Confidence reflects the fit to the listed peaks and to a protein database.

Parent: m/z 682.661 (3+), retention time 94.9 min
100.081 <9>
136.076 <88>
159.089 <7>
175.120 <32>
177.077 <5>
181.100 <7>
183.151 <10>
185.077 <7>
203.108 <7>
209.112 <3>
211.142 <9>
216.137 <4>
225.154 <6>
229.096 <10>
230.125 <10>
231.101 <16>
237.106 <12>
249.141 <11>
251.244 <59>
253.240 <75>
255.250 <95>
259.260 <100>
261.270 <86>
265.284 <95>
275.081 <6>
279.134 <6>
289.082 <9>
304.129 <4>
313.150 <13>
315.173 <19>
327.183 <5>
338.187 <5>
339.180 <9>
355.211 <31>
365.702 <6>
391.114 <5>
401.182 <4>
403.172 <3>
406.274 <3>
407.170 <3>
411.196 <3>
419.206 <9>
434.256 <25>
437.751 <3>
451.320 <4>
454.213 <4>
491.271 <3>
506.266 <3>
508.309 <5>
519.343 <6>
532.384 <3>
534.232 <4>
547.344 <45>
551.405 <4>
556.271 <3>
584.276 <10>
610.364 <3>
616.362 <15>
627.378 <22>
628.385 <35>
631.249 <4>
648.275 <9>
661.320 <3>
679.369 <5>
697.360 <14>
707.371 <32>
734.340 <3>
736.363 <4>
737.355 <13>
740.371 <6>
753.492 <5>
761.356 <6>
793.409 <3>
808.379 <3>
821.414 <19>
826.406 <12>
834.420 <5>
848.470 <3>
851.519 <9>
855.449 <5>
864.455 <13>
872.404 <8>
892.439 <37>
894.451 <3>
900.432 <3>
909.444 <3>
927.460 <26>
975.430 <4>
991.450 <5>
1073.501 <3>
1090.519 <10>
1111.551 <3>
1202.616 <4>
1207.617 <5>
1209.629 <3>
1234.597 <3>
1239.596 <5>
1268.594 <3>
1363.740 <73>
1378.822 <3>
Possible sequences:
  [TMTpro]-EIC[Carbamidomethyl]NAYTELNDPM[Oxidation]R (confidence 0.99)
Chemical formula: C79[13C]7H137N21[15N]2O30S2; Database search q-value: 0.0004; Protein match: Lysine--tRNA ligase (KARS1, P37879); Residues: 494-507; Species: Cricetulus griseus; Precursor neutral mass: 2044.961 Da
Ion assignments: y1 at 175.120, y3 at 419.206, y4 at 534.232, y5 at 648.275, y6 at 761.356, y8 at 991.450, b1 at 434.256, b2 at 547.344, b3 at 707.371, b4 at 821.414, y3-CH4SO at 355.211, y5-CH4SO at 584.276, y5-NH3 at 631.249, y6-CH4SO at 697.360, y7-CH4SO at 826.406, y9-CH4SO at 1090.519, a2 at 519.343, a3 at 679.369, prec-CH4SO^3 at 661.320, Imm-Y at 136.076

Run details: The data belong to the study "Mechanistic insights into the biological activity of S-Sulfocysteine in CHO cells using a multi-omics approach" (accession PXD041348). Species: Cricetulus griseus. The sample: run type: fraction series; strain: CHO-K1 GS; material: cells; extract: tryptic peptides, high pH reversed-phase fraction; fraction: fraction 1. The proteins had been digested by trypsin. The experiment used timsTOF Pro as its mass spectrometer.